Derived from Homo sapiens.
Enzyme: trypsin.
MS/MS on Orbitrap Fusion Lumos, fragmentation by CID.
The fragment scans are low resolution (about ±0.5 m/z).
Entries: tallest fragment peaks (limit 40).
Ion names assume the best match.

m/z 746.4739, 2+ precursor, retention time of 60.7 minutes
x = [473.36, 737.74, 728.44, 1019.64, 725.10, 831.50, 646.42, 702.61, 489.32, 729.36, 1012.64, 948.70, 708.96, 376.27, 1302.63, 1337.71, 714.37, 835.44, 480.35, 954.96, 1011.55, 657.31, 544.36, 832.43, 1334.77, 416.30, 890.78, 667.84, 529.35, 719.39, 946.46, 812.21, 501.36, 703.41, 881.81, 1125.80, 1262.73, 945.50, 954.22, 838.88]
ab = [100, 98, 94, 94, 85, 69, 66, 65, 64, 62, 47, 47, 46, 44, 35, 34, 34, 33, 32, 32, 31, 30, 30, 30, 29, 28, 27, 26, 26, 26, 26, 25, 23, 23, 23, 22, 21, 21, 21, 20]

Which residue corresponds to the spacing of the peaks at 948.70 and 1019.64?
Between the peaks lies a gap of 70.94, matching alanine (A), for which the residue mass is 71.04.

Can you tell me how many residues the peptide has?
Number of residues: 9.

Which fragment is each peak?
376.27 [y1 +K[+229.1629]] | 473.36 [y2 +P] | 544.36 [y3 +A] | 657.31 [y4 +I] | 1012.64 [y7 +LNQ] | 1125.80 [y8 +L] | 480.35 [b2 +[+229.1629]-HL] | 835.44 [b5 +LNQ] | 948.70 [b6 +I] | 1019.64 [b7 +A] | 737.74 [precursor-H2O++]

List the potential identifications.
[+229.1629]-HLLNQIAPK[+229.1629] (near certain, 99%)

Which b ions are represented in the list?
b2, b5, b6 and b7.

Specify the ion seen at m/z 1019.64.
The peak at m/z 1019.64 comes from b7, that is, the first 7 residues (HLLNQIA), charge 1+.